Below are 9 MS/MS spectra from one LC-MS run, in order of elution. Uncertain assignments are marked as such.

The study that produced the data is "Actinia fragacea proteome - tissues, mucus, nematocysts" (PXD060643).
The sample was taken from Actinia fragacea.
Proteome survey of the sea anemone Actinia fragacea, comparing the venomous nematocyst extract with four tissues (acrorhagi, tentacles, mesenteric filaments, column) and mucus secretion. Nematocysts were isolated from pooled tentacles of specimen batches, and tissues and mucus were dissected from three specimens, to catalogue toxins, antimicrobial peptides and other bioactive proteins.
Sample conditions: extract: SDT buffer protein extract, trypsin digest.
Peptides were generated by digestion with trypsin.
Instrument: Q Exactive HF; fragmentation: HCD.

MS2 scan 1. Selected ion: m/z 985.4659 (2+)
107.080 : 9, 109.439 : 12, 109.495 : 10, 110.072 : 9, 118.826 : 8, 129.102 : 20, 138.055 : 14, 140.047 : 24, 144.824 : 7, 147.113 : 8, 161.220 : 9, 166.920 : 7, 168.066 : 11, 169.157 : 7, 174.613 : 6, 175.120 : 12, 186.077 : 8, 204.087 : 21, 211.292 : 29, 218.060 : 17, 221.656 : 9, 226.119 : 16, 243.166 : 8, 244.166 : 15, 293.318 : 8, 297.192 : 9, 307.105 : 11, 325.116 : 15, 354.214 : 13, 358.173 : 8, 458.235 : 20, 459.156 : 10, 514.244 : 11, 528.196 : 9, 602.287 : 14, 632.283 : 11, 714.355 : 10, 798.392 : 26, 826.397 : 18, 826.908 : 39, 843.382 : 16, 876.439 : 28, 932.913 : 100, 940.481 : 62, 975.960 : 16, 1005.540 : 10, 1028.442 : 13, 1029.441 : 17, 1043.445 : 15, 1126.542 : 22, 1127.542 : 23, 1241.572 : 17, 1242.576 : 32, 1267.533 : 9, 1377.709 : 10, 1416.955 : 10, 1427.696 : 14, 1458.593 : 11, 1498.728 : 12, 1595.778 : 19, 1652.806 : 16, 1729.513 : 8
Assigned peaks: 175.120 y1 +R, 458.235 y4 +PGE, 602.287 y6 +GS, 940.481 y10, 1126.542 y12 +GE, 1241.572 y13 +D, 826.397 y18²⁺, 218.060 b2 +GC(cam), 1028.442 b11, 975.960 p-NH3²⁺, 226.119 internal GPA, 354.214 internal PAGK, 358.173 internal GKDG, 1029.441 b11 isotope, 1127.542 y12 isotope, 1242.576 y13 isotope
Peptide candidates:
  GC(cam)VGPAGKDGEPGLAGSPGER selected as M+2 (highly likely)

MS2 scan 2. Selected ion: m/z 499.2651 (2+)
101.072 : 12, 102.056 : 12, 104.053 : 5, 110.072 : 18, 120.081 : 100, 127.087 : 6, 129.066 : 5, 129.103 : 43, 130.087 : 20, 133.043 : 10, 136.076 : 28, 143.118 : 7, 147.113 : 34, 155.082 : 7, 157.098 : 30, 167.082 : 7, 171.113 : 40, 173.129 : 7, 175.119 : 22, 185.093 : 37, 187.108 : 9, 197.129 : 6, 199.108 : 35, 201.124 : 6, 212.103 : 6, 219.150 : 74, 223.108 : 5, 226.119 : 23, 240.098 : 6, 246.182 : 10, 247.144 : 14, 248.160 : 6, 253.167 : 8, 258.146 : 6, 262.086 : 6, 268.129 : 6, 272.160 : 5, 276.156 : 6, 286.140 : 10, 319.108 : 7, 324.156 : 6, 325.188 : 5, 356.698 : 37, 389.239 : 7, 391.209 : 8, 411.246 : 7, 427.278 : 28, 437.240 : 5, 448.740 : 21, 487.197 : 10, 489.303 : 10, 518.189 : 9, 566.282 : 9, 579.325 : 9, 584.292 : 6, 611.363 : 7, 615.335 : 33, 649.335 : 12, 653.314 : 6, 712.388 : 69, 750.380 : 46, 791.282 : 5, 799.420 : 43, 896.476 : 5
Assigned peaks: 147.113 y1 +K, 246.182 y2 +V, 489.303 y5 +GSV, 649.335 y6 +C(cam), 750.380 y7 +T, 247.144 b2 +FV, 129.103 y1-H2O, 130.087 y1-NH3, 219.150 a2, 319.108 internal TC(cam)G, 120.081 imm(F), 133.043 imm(C(cam))
Peptide candidates:
  FVTC(cam)GSVVK selected as M+1 (almost certain)

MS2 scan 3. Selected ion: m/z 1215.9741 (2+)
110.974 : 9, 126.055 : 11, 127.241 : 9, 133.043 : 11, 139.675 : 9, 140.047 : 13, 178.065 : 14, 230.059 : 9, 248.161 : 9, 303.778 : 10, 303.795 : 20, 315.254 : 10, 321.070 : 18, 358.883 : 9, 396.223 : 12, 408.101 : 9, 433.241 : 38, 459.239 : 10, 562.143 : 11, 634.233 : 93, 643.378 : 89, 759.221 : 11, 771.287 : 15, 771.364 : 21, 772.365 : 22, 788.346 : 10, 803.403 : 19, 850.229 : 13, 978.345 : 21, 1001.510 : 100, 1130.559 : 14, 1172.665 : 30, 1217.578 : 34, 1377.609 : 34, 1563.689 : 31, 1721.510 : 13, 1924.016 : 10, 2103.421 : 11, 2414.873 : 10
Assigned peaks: 248.161 y2 +TK, 433.241 y4 +GQ, 643.378 y6 +PL, 803.403 y7 +C(cam), 1001.510 y9 +PT, 1130.559 y10 +E, 1217.578 y11 +S, 1377.609 y12 +C(cam), 1563.689 y13 +W, 321.070 b2 +C(cam)C(cam), 408.101 b3 +S, 562.143 b5-NH3, 850.229 b8-NH3, 133.043 a1, 396.223 internal PLGQ
Peptide candidates:
  C(cam)C(cam)SNGC(cam)GAWC(cam)SEPTC(cam)PLGQTK selected as M+1 (more likely than not)
  C(cam)C(cam)SN(deam)GC(cam)GAWC(cam)SEPTC(cam)PLGQTK (less likely)
Deamidation and a 13C precursor both add about 1 Da.

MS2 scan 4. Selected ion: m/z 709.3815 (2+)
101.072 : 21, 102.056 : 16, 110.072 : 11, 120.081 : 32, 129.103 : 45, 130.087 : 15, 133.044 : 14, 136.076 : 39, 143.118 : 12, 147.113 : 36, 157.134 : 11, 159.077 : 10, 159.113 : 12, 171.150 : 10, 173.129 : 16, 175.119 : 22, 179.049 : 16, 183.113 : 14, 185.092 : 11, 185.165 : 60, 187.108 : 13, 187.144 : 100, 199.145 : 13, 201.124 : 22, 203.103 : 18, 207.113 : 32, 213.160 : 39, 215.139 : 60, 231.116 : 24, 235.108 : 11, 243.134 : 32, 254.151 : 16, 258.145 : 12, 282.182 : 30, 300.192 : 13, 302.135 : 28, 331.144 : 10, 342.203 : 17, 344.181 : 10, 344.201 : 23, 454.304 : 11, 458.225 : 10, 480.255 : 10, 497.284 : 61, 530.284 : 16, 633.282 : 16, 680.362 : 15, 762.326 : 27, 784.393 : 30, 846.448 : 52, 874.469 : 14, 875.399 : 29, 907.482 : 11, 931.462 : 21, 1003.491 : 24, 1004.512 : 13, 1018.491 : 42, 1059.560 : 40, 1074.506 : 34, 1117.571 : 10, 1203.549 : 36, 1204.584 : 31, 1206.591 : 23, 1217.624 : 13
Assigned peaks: 175.119 y1 +R, 497.284 y4 +PPQ, 784.393 y7 +GTE, 931.462 y8 +F, 1018.491 y9 +S, 1117.571 y10 +V, 1204.584 y11 +S, 213.160 b2 +VL, 300.192 b3 +S, 480.255 y4-NH3, 282.182 b3-H2O, 185.165 a2, 101.072 imm(Q), 102.056 imm(E), 120.081 imm(F)
Peptide candidates:
  VLSVSFGTEPPQR selected as M+1 (almost certain)

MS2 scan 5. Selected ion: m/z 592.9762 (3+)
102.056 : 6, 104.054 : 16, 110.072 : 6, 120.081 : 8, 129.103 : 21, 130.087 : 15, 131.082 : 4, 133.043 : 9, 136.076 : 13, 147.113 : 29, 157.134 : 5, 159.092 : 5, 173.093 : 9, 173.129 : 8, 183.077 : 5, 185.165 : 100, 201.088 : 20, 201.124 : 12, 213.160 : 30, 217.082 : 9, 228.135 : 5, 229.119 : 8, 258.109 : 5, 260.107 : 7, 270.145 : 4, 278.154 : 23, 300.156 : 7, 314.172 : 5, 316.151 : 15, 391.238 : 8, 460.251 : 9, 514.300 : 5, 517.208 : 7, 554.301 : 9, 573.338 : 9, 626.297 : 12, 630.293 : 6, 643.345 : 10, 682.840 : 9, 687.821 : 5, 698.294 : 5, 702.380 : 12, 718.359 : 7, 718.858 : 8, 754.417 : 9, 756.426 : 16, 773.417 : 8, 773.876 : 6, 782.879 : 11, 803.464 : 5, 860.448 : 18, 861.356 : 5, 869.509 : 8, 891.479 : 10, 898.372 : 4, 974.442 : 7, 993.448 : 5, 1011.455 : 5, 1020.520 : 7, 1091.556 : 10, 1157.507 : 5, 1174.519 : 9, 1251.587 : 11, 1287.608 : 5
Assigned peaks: no assignments
Peptide candidates: no reliable match

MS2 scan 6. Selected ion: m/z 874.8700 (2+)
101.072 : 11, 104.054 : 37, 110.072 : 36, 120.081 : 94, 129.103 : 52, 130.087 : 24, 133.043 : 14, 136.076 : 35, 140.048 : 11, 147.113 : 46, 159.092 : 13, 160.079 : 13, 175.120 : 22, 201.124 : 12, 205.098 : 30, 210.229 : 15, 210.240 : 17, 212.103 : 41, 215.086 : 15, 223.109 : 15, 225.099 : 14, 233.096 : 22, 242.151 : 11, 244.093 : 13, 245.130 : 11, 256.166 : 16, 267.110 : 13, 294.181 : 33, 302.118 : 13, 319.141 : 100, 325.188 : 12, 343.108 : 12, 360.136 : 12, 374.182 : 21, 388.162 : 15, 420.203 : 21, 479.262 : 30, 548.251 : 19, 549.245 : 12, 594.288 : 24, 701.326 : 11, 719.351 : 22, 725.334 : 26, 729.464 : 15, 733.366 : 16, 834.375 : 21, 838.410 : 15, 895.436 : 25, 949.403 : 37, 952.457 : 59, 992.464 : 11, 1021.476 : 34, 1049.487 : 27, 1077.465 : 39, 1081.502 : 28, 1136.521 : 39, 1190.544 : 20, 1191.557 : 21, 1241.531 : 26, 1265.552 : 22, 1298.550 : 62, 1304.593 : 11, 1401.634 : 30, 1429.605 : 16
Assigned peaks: 147.113 y1 +K, 294.181 y2 +F, 479.262 y4 +NA, 594.288 y5 +D, 549.245 y10²⁺, 205.098 b2 +FG, 319.141 b3 +N, 129.103 y1-H2O, 130.087 y1-NH3, 244.093 internal EGG, 104.054 imm(M), 120.081 imm(F), 133.043 imm(C(cam))
Peptide candidates:
  FGNNGC(cam)EGGLM(ox)DNAFK selected as M+2 (highly likely)

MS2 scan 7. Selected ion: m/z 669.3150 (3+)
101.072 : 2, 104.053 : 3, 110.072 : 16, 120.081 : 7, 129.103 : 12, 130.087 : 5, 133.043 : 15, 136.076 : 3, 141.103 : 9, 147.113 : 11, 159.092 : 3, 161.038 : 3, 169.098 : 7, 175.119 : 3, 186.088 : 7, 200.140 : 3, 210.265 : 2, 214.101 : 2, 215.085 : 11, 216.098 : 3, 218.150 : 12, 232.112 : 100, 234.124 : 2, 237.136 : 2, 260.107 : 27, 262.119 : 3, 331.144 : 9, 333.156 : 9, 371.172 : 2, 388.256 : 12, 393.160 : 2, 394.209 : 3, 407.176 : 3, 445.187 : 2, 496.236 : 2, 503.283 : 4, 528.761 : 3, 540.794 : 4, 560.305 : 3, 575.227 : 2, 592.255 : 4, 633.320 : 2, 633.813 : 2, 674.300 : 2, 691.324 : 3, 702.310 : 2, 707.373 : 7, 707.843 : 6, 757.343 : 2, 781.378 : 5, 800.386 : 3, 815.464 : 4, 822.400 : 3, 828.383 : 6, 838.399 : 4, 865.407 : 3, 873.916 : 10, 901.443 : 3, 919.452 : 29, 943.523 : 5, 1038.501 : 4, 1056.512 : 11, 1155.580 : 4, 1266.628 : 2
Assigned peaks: 147.113 y1 +K, 218.150 y2 +A, 388.256 y4 +GI, 503.283 y5 +N(deam), 560.305 y6 +G, 707.373 y7 +F, 822.400 y8 +D, 919.452 y9 +P, 1056.512 y10 +H, 528.761 y10²⁺, 1155.580 y11 +V, 707.843 y13²⁺ +MQ, 781.378 y14²⁺ +F, 838.399 y15²⁺ +N, 873.916 y16²⁺ +A, 260.107 b2 +C(cam)V, 331.144 b3 +A, 445.187 b4 +N, 592.255 b5 +F, 129.103 y1-H2O, 130.087 y1-NH3, 200.140 y2-H2O, 901.443 y9-H2O, 1038.501 y10-H2O, 633.320 y12-H2O²⁺, 633.813 y12-NH3²⁺, 865.407 y16-NH3²⁺, 575.227 b5-NH3, 133.043 a1, 232.112 a2, 186.088 internal AN, 234.124 internal NF-CO, 237.136 internal VH, 262.119 internal NF, 333.156 internal ANF, 393.160 internal NFM, 407.176 internal FMQ, 496.236 internal MQVH, 101.072 imm(Q), 104.053 imm(M), 110.072 imm(H), 120.081 imm(F)
Peptide candidates:
  C(cam)VANFMQVHPDFGN(deam)GIAK (almost certain)

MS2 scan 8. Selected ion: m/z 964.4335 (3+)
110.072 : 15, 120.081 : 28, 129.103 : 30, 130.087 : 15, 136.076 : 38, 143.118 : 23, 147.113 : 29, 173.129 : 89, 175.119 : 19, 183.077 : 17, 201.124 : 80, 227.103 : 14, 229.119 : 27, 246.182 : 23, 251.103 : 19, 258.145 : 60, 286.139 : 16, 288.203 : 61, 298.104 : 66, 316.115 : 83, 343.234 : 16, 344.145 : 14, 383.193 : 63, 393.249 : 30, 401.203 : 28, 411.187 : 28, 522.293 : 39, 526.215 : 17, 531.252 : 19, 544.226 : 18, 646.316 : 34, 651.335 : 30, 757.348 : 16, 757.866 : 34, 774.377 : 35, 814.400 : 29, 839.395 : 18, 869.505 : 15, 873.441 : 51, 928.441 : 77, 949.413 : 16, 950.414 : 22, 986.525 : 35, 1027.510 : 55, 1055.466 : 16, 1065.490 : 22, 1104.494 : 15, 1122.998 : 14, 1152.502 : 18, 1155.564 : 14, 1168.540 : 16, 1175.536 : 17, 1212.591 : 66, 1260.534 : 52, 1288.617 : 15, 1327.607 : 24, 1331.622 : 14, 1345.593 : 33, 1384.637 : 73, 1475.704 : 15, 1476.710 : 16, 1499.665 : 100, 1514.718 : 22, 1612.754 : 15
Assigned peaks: 175.119 y1 +R, 288.203 y2 +L, 646.316 y6, 774.377 y7 +Q, 873.441 y8 +V, 986.525 y9 +I, 1475.704 y13, 1612.754 y14 +H, 1065.490 y18²⁺, 1260.534 y21²⁺ +DC(cam)D, 1345.593 y23²⁺ +GL, 201.124 b2 +SL, 258.145 b3 +G, 1122.998 b19²⁺, 757.348 y7-NH3, 173.129 a2, 286.139 internal GLD, 344.145 internal DDL, 110.072 imm(H), 1476.710 y13 isotope
Peptide candidates:
  SLGLDC(cam)DC(cam)Q(deam)DLHTC(cam)EVIVQGADDLR selected as M+1 (highly likely)

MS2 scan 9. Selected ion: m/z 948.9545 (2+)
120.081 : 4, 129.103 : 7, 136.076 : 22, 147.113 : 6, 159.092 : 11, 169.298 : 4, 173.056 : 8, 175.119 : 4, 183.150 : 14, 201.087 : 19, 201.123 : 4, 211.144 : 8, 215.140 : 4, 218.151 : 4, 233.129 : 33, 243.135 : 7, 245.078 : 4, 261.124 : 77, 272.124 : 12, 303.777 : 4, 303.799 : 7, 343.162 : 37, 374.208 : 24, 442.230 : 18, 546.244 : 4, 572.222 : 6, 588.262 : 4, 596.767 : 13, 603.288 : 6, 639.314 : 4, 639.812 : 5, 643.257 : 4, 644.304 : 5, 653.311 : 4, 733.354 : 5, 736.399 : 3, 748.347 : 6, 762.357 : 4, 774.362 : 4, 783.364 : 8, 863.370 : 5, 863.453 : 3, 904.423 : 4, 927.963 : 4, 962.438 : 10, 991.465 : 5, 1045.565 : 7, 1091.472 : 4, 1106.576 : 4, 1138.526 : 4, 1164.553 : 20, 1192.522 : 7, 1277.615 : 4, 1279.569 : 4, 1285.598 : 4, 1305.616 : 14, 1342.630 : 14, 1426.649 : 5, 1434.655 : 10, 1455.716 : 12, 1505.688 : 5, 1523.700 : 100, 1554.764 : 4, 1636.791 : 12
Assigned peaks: 1164.553 y10, 1279.569 y11 +D, 1426.649 y12 +F, 1523.700 y13 +P, 762.357 y13²⁺, 1636.791 y14 +I, 261.124 b2 +YP, 374.208 b3 +I, 733.354 b6 +PFD, 783.364 b13²⁺, 904.423 b15²⁺ +IE, 201.087 y2-H2O, 1505.688 y13-H2O, 774.362 b13-H2O²⁺, 233.129 a2, 183.150 internal PI-CO, 211.144 internal PI, 215.140 internal TI, 243.135 internal IE, 245.078 internal DE, 603.288 internal PFDSR, 120.081 imm(F), 136.076 imm(Y)
Peptide candidates:
  YPIPFDSRPFDETIEA (highly likely)